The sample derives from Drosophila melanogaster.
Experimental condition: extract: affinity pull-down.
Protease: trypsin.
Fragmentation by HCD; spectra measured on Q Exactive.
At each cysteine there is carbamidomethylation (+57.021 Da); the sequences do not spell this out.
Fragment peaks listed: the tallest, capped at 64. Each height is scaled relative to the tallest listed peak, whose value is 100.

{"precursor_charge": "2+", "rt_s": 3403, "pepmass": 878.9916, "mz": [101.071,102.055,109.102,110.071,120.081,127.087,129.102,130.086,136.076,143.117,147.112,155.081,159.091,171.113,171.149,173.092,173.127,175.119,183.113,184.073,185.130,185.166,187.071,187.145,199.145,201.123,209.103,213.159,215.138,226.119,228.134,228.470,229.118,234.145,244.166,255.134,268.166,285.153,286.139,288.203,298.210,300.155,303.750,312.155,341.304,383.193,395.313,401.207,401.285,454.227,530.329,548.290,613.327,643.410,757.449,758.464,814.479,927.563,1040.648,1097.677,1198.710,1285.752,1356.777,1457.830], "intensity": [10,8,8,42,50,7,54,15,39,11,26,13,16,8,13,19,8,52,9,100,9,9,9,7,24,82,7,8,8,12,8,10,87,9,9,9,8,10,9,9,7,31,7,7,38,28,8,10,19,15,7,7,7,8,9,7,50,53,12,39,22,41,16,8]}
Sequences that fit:
- DLATASTGIIGNLELLR (99%)
Modifications: none
Elemental formula: C76H133N21O26
Error: -2.5 ppm
Bonds covered: 15 of 16
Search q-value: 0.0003
Species: Drosophila melanogaster
Neutral mass: 1755.969 Da
Residues the ladder does not order: D1-L2
Fragment annotation: [(102.055, "imm. E"), (143.117, "internal GI-CO"), (155.081, "internal AT-H2O"), (171.113, "internal GI"), (173.092, "internal AT"), (175.119, "y1"), (185.130, "internal LA"), (201.123, "a2"), (228.134, "internal NL"), (229.118, "b2"), (285.153, "internal IGN"), (288.203, "y2"), (300.155, "b3"), (383.193, "b4-H2O"), (401.207, "b4"), (401.285, "y3"), (454.227, "b5-H2O"), (530.329, "y4"), (643.410, "y5"), (757.449, "y6"), (814.479, "y7"), (927.563, "y8"), (1040.648, "y9"), (1097.677, "y10"), (1198.710, "y11"), (1285.752, "y12"), (1356.777, "y13"), (1457.830, "y14")]